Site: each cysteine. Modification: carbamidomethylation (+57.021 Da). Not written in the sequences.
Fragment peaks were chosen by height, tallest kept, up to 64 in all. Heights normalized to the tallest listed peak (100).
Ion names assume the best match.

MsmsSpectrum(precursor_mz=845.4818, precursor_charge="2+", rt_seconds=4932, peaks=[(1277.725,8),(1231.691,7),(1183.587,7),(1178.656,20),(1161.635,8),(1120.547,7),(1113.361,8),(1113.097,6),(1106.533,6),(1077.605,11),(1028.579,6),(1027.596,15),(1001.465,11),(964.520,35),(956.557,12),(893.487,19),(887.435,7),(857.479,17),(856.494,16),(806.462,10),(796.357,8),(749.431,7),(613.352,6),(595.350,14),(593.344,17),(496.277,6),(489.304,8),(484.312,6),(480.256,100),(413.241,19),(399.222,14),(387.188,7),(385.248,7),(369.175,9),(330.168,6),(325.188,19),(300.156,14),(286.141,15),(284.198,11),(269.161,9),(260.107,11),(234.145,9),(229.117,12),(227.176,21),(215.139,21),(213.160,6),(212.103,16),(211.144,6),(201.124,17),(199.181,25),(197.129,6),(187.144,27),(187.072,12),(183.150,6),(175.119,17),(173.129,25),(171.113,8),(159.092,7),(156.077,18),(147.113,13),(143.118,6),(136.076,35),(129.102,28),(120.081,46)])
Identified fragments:
m/z 480.256: y4
m/z 964.520: y10
m/z 199.181: a2
m/z 227.176: b2
m/z 1178.656: y12
m/z 325.188: int LPN
m/z 413.241: b4
m/z 893.487: y9
m/z 156.077: y1
m/z 593.344: y5
m/z 286.141: int GEV
m/z 595.350: b6-H2O
m/z 300.156: int LGE
m/z 399.222: int LGEV
m/z 1077.605: y11
m/z 284.198: b3
m/z 806.462: y8
m/z 269.161: y2
m/z 1161.635: y12-NH3
m/z 1277.725: y13
m/z 385.248: a4
m/z 749.431: y7
m/z 387.188: int GEVT
m/z 613.352: b6
m/z 330.168: int EVT
Best hit: LLGEVTIASGGVLPNIH
Posterior probability: 0.99
Other possibilities: none found
Modifications: none; Elemental formula: C76H128N20O23; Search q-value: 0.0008; Neutral mass: 1688.949 Da; Termini: one end was not made by the enzyme; Residues the ladder does not order: G11-V12, P14-N15

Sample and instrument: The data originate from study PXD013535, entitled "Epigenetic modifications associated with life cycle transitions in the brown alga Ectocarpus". Sample from Ectocarpus siliculosus. Sample details: strain: Ec32; material: histones from isolated nuclei; extract: acid-extracted histones, SDS-PAGE gel band, protease digest. Digestion was done with trypsin. Instrument and fragmentation method: Q Exactive HF-X, HCD.